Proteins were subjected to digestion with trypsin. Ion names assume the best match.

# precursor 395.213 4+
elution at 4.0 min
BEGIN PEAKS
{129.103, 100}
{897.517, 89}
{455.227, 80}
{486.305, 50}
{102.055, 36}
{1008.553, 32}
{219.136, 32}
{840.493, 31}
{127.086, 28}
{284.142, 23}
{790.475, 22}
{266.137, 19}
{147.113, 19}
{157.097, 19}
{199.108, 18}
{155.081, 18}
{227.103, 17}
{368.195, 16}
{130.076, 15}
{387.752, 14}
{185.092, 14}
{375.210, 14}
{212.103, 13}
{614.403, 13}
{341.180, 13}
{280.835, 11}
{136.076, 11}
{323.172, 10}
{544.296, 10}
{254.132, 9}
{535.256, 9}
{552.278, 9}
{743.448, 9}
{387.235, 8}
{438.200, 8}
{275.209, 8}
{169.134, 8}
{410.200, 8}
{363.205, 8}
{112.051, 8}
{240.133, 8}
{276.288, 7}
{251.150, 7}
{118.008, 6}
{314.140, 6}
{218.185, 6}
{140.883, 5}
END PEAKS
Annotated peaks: 147.11 y1+ +K | 275.21 y2+ +K | 486.31 y4+ +PN | 614.40 y5+ +K | 743.45 y6+ +E | 840.49 y7+ +P | 280.84 y7+++ | 897.52 y8+ +G | 375.21 y10+++ +PE | 185.09 b2+ +SP | 341.18 b4+ +VG | 455.23 b5+ +N | 552.28 b6+ +P | 129.10 y1-H2O+ | 1008.55 y9-H2O+ | 323.17 b4-H2O+ | 438.20 b5-NH3+ | 535.26 b6-NH3+ | 157.10 a2+ | 127.09 internal GP-CO | 155.08 internal GP | 199.11 internal PE-CO | 212.10 internal NP | 227.10 internal PE | 368.20 internal PVGN | 102.06 immonium E
Peptide: SPVGNPEGPEKPNKK
P(correct): 0.99
Other possibilities: -
Modifications: none | Molecular formula: C68H112N20O23 | Intensity explained: 74% | Backbone bonds with an ion: 11 of 14 | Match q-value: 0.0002 | Neutral mass: 1576.823 Da | Residues the ladder does not order: S1-P2, V3-G4, P12-N13